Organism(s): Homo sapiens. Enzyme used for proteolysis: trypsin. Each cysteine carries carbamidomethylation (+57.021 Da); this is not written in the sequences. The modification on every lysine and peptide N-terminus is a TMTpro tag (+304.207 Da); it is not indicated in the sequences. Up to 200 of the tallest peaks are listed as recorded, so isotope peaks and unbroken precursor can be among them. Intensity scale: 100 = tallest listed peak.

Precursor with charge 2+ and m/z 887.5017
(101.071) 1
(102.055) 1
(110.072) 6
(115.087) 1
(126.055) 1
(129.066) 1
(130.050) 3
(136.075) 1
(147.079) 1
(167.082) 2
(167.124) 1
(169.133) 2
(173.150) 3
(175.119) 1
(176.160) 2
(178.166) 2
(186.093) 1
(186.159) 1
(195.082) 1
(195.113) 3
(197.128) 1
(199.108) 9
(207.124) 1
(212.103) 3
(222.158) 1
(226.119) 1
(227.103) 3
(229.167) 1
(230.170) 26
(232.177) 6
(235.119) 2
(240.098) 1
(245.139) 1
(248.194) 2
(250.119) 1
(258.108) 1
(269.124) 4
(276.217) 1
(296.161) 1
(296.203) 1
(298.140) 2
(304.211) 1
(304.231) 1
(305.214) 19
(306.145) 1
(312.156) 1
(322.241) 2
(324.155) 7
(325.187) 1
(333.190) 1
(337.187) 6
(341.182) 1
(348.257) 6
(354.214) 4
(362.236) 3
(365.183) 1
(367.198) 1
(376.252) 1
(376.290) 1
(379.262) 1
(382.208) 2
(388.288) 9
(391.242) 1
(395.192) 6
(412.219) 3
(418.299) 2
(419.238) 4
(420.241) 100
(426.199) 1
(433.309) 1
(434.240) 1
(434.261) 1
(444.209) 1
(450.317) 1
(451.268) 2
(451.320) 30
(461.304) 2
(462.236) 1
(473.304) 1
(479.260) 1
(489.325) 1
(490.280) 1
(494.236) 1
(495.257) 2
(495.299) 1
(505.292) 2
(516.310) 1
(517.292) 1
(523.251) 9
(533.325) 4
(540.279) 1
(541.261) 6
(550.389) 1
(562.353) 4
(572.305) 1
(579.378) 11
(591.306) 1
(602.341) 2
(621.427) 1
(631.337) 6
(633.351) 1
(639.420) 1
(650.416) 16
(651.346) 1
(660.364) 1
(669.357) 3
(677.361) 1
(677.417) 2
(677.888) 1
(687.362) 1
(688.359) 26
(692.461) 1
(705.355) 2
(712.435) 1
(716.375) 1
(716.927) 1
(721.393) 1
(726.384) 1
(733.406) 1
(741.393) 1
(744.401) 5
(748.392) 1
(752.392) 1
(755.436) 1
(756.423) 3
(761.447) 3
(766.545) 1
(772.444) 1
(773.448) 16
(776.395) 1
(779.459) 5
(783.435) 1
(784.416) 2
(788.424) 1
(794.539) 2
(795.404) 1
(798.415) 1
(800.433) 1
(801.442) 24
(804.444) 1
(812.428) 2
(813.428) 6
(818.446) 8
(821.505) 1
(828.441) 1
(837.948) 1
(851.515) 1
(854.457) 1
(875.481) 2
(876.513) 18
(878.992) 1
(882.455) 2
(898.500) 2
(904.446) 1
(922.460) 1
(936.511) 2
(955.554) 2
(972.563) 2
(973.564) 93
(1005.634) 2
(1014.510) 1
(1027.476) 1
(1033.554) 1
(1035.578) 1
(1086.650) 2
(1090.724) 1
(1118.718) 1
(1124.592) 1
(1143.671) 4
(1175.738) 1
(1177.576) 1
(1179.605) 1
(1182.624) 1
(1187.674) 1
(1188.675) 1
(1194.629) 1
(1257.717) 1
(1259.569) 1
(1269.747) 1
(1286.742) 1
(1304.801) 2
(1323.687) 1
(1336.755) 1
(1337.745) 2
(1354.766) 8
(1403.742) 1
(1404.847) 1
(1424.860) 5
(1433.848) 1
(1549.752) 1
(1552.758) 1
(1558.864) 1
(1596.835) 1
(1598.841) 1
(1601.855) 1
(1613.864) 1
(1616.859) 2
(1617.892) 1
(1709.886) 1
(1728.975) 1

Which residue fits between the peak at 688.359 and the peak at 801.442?
Measured gap 113.083 versus residue mass 113.084: a match to leucine or isoleucine (L/I).

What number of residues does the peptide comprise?
11 residues.

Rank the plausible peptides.
DPNGLPPEAQK
Assignment confidence: confident

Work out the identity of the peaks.
451.32 y1 | 579.38 y2 | 650.42 y3 | 779.46 y4 | 876.51 y5 | 973.56 y6 | 1086.65 y7 | 1143.67 y8 | 1257.72 y9 | 1354.77 y10 | 677.89 y10^2+ | 420.24 b1 | 517.29 b2 | 631.34 b3 | 688.36 b4 | 801.44 b5 | 898.50 b6 | 1124.59 b8 | 1323.69 b10 | 433.31 y1-H2O | 562.35 y2-NH3 | 761.45 y4-H2O | 955.55 y6-H2O | 1336.76 y10-H2O | 1337.75 y10-NH3 | 783.44 b5-H2O | 784.42 b5-NH3 | 660.36 a4 | 773.45 a5 | 878.99 precursor-NH3^2+ | 195.11 internal PP | 199.11 internal PE-CO | 212.10 internal PN | 227.10 internal PE | 269.12 internal PNG | 298.14 internal PEA | 306.15 internal PPE-H2O | 324.16 internal PPE | 382.21 internal PNGL | 395.19 internal PPEA | 426.20 internal PEAQ | 479.26 internal PNGLP | 523.25 internal PPEAQ | 101.07 Q immonium | 102.06 E immonium | 305.21 whole tag

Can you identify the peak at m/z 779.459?
m/z 779.459 corresponds to y4, i.e. the last 4 residues (EAQK), charge 1+.

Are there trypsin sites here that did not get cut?
None present.

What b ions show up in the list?
b1, b2, b3, b4, b5, b6, b8 and b10.

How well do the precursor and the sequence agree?
With a calculated m/z of 887.5032, the error comes to -1.7 ppm.